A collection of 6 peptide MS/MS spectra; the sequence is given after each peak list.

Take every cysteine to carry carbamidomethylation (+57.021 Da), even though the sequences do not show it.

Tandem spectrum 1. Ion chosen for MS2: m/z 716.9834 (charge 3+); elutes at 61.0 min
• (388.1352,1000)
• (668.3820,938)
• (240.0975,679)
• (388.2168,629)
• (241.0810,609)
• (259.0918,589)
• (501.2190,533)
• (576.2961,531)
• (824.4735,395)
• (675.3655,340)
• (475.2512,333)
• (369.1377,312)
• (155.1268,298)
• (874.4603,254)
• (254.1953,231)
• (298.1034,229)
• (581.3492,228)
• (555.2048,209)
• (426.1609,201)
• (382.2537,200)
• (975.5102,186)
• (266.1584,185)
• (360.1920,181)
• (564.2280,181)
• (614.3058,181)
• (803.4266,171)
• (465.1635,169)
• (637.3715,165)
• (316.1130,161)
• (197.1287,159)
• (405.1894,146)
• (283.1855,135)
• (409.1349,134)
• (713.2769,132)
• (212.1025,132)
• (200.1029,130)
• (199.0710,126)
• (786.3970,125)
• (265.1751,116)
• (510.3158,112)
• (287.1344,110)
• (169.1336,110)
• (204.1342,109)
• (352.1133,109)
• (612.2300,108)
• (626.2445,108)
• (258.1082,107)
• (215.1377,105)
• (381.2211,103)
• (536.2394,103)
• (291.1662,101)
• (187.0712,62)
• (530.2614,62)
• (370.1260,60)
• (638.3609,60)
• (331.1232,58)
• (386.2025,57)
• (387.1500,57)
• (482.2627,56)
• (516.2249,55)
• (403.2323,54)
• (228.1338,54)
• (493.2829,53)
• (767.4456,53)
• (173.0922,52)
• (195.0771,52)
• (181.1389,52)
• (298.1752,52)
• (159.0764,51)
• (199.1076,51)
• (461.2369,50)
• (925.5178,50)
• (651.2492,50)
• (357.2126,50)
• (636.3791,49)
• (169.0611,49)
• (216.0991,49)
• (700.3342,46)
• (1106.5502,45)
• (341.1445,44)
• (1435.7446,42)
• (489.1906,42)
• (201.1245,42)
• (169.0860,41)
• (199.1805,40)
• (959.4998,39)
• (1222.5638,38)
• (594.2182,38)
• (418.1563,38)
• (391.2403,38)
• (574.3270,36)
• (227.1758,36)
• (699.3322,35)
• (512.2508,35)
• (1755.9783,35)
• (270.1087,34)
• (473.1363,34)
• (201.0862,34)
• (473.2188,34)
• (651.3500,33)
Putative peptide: (-17.03)-QQEGEASSQDMTAQVTSPSGK, probability 99%
PTMs: cyclisation to pyroglutamate on the N-terminus
Molecular formula: C85H137N25O38S
Precursor error: +0.3 ppm
Peaks accounted for:
240.0975  b2+
388.2168  y4+
576.2961  y6+
675.3655  y7+
475.2512  y5+
369.1377  b3+
874.4603  y9+
298.1034  internal EGE-H2O
555.2048  b5+
426.1609  b4+
975.5102  y10+
803.4266  y8+
316.1130  internal EGE
409.1349  b4-NH3+
713.2769  b7+
212.1025  a2+
786.3970  y8-NH3+
204.1342  y2+
352.1133  b3-NH3+
626.2445  b6+
258.1082  internal GEA
291.1662  y3+
331.1232  internal SQD
387.1500  internal EGEA
1106.5502  y11+
341.1445  a3+
418.1563  internal SSQD

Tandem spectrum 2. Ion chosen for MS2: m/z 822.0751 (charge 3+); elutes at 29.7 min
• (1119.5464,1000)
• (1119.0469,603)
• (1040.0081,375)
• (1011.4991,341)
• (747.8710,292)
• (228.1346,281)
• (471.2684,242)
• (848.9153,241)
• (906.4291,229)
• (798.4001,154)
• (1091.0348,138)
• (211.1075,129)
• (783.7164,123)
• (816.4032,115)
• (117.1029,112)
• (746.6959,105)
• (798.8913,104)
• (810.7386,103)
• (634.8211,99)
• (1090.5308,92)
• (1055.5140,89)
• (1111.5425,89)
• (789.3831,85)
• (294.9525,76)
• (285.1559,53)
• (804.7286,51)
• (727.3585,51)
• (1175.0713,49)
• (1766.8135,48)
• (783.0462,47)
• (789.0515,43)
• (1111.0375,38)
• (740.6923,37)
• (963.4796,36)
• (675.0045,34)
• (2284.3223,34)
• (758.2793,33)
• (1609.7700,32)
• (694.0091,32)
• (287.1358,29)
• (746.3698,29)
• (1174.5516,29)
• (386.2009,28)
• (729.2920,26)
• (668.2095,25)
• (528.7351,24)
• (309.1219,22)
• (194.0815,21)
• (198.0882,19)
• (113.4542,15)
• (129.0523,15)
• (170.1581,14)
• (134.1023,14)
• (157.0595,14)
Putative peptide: VQGTGPLDTTPEGRPGEVSDAPQR, probability 90%
PTMs: none
Molecular formula: C102H166N32O39
Precursor error: +1.8 ppm
Peaks accounted for:
1119.5464  y22++ 13C
1119.0469  y22++
1040.0081  y20++
1011.4991  y19++
747.8710  y14++
228.1346  b2+
471.2684  y4+
848.9153  y16++
906.4291  y17++
798.4001  y15++
1091.0348  y21++ 13C
211.1075  b2-NH3+
816.4032  precursor-NH3+++
634.8211  y12++
1090.5308  y21++
1055.5140  y10+
789.3831  y15-H2O++
285.1559  b3+
727.3585  y21+++
789.0515  y23+++
287.1358  internal QGT
746.3698  y22+++
1174.5516  y23-NH3++
386.2009  b4+

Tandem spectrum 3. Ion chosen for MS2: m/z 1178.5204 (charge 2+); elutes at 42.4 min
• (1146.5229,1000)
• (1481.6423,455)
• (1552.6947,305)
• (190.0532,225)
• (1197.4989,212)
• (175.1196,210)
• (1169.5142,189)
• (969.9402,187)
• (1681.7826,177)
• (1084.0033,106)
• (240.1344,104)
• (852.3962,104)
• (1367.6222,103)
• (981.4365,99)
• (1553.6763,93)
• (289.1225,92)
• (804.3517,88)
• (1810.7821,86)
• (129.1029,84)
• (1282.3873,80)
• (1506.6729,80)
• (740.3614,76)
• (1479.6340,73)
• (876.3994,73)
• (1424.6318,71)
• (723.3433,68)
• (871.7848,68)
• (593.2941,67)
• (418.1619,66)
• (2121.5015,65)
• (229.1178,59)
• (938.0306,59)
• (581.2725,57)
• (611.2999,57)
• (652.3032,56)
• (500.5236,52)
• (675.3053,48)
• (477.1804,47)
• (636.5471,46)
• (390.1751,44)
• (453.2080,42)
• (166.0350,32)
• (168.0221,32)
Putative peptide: (+42.01)-M(+15.99)VEKEEAGGGISEEEAAQYDR, probability 99%
PTMs: acetylation on the N-terminus and oxidation on M1
Molecular formula: C96H150N26O41S
Precursor error: +3.8 ppm
Peaks accounted for:
1146.5229  precursor-CH4SO++
1481.6423  y14+
1552.6947  y15+
190.0532  b1+
1197.4989  y10+
175.1196  y1+
1169.5142  precursor-H2O++
969.9402  y18++
1084.0033  y20++
852.3962  y7+
1367.6222  y12+
981.4365  y8+
289.1225  b2+
804.3517  b6+
1810.7821  y17+
1424.6318  y13+
723.3433  y6+
418.1619  b3+
229.1178  internal VE
581.2725  y4+
652.3032  y5+
675.3053  b5+
390.1751  a3+
453.2080  y3+

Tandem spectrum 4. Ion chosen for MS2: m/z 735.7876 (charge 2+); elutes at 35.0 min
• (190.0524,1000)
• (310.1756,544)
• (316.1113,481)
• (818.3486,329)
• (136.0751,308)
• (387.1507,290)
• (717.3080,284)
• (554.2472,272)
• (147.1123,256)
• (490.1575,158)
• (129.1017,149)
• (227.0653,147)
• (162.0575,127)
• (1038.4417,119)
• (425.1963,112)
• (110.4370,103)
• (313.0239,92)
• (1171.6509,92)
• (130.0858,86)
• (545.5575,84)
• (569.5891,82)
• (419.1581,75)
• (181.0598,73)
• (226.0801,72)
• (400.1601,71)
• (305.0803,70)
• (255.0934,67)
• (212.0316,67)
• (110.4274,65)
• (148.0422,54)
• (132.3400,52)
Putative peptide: (+42.01)-M(+15.99)ENGYTYEDYK, probability 99%
PTMs: acetylation on the N-terminus and oxidation on M1
Molecular formula: C64H87N13O25S
Precursor error: -3.4 ppm
Peaks accounted for:
190.0524  b1+
310.1756  y2+
818.3486  y6+
136.0751  imm Y
717.3080  y5+
554.2472  y4+
147.1123  y1+
490.1575  b4+
129.1017  y1-H2O+
162.0575  a1+
1038.4417  y8+
425.1963  y3+
130.0858  y1-NH3+

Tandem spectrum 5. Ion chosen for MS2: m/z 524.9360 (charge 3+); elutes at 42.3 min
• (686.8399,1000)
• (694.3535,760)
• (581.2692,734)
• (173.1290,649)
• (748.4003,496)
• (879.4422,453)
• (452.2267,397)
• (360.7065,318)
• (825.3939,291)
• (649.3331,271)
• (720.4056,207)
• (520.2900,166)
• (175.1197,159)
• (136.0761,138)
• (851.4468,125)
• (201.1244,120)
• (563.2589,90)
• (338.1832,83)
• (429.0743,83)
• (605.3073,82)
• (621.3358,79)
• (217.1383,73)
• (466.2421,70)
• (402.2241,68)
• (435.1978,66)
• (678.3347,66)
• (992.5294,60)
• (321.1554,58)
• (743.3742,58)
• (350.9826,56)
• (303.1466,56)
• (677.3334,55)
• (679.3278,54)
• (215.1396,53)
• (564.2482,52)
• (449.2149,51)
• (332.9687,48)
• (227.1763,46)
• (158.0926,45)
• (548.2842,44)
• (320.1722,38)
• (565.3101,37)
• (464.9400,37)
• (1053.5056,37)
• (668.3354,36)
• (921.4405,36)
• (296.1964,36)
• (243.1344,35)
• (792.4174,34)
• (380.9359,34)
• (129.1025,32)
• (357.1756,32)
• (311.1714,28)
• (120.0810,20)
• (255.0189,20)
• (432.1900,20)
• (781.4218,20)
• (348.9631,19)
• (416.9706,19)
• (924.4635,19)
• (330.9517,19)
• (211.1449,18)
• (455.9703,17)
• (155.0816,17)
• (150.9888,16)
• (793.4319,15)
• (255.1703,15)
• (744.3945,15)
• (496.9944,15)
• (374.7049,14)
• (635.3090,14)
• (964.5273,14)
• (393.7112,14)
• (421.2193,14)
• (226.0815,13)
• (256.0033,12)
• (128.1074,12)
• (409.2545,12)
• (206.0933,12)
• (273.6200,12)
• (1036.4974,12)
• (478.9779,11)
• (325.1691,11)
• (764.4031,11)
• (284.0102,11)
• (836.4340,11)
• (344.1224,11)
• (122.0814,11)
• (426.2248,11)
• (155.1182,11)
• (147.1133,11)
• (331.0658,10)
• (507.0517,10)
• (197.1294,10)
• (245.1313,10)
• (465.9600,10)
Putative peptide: SLYREVMLENYR, probability 99%
PTMs: none
Molecular formula: C69H109N19O21S
Precursor error: +6.1 ppm
Peaks accounted for:
686.8399  y10++
694.3535  y5+
581.2692  y4+
173.1290  a2+
748.4003  b6+
879.4422  b7+
452.2267  y3+
825.3939  y6+
649.3331  b5+
720.4056  a6+
520.2900  b4+
175.1197  y1+
136.0761  imm Y
851.4468  a7+
201.1244  b2+
563.2589  y4-H2O+
338.1832  y2+
605.3073  y9++
621.3358  a5+
217.1383  internal ML-CO
435.1978  y3-NH3+
992.5294  b8+
321.1554  y2-NH3+
677.3334  y5-NH3+
215.1396  internal LE-CO
564.2482  y4-NH3+
449.2149  internal YRE
158.0926  y1-NH3+
548.2842  internal YREV
320.1722  y2-H2O+
1053.5056  y8+
243.1344  internal LE
357.1756  internal LEN
924.4635  y7+
374.7049  b6++
964.5273  a8+
325.1691  b5++
245.1313  internal ML

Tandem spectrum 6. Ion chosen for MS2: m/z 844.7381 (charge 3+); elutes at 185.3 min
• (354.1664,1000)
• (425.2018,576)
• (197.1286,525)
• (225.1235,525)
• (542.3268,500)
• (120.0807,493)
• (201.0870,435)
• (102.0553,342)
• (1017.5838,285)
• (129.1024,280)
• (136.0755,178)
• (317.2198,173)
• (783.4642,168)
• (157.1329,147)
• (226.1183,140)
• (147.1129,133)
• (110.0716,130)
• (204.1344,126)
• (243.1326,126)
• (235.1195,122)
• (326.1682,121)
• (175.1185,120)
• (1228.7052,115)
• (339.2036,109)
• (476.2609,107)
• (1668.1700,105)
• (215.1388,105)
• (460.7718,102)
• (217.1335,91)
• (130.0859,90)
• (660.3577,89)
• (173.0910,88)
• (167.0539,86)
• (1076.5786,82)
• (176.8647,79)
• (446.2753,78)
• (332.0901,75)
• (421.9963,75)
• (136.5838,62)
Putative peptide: (-17.03)-QLEALENDNFQDDPHAGLPQLGK, probability 90%
PTMs: cyclisation to pyroglutamate on the N-terminus
Molecular formula: C110H166N30O39
Precursor error: -0.1 ppm
Peaks accounted for:
354.1664  b3+
425.2018  b4+
197.1286  a2+
225.1235  b2+
542.3268  y5+
120.0807  imm F
201.0870  internal EA
102.0553  imm E
1017.5838  y10+
129.1024  y1-H2O+
317.2198  y3+
783.4642  y8+
226.1183  internal PQ
147.1129  y1+
110.0716  imm H
204.1344  y2+
243.1326  internal LE
235.1195  internal PH
326.1682  a3+
339.2036  internal LPQ
476.2609  internal PHAGL
215.1388  internal LE-CO
460.7718  y9++
130.0859  y1-NH3+
173.0910  internal EA-CO

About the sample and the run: The sample was sourced from Homo sapiens. The enzyme used for digestion was trypsin. These are HCD spectra.